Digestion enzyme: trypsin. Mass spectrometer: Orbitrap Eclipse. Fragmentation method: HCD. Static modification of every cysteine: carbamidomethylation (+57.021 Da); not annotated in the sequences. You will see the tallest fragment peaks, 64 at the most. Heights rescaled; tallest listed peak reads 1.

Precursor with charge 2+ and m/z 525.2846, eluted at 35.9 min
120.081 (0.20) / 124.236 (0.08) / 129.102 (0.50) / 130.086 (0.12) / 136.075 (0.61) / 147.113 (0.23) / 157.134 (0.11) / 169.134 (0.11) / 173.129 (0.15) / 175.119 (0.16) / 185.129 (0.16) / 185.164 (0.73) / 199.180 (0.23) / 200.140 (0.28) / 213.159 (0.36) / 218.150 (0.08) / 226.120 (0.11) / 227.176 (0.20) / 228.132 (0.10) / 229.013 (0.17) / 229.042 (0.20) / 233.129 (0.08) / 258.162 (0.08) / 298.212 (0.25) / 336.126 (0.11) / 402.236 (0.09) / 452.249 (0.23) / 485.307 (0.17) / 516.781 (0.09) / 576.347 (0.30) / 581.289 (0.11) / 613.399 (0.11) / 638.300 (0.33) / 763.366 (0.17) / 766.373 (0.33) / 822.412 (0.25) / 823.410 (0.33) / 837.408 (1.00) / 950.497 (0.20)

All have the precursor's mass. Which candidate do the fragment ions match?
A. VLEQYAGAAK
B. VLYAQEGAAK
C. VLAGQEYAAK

(C)
Matching the b and y ions to the spectrum gives 5 for A, 5 for B and 8 for C.

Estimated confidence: 0.99
What each peak is: 129.10 [y1-18], 130.09 [y1-17], 136.08 [imm Y], 147.11 [y1], 157.13 [internal LA-28], 185.13 [internal LA], 185.16 [a2], 200.14 [y2-18], 213.16 [b2], 218.15 [y2], 452.25 [y4], 581.29 [y5], 766.37 [y7], 837.41 [y8], 950.50 [y9]